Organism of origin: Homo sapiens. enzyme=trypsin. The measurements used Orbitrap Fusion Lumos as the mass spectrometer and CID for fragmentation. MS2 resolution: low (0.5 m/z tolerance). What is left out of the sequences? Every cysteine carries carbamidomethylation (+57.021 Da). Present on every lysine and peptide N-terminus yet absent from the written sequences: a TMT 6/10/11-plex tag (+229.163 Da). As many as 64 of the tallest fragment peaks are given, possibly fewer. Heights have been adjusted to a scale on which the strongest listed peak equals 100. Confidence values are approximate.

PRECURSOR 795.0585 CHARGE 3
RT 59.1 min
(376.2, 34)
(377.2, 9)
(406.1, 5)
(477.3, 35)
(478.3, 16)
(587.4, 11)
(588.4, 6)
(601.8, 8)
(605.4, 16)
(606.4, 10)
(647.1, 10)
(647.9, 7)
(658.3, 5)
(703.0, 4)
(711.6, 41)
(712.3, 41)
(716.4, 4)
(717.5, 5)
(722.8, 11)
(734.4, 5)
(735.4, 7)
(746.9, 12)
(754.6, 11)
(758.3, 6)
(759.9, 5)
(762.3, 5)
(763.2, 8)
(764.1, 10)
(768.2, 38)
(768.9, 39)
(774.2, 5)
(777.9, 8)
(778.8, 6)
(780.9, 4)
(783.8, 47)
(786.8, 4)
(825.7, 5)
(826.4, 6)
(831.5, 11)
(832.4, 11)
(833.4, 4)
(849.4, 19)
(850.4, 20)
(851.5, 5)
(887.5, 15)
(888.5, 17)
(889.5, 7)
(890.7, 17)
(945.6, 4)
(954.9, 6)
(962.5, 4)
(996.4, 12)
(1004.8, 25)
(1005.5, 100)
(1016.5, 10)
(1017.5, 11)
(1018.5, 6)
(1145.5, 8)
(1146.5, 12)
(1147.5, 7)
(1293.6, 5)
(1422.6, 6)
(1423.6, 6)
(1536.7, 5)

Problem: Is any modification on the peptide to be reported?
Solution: The answer is yes: oxidation on M9.

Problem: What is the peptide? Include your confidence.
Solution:
  TVNEDVEEM(+15.99)EIDEQTK	99%

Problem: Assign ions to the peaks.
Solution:
y1	376.2
y2	477.3
y3	605.4
y4	734.4
y5	849.4
y6	962.5
b6	887.5
b7	1016.5
b8	1145.5
b9++	647.1
b10++	711.6
b11++	768.2
b15++	1004.8
y3-H2O	587.4
y4-H2O	716.4
y4-NH3	717.5
y5-H2O	831.5
y1 isotope	377.2

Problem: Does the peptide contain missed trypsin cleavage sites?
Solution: Zero.

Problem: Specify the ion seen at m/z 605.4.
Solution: mz=605.4; ion=y3; description=the last 3 residues (QTK), charge 1+

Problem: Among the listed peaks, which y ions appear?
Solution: y1, y2, y3, y4, y5 and y6.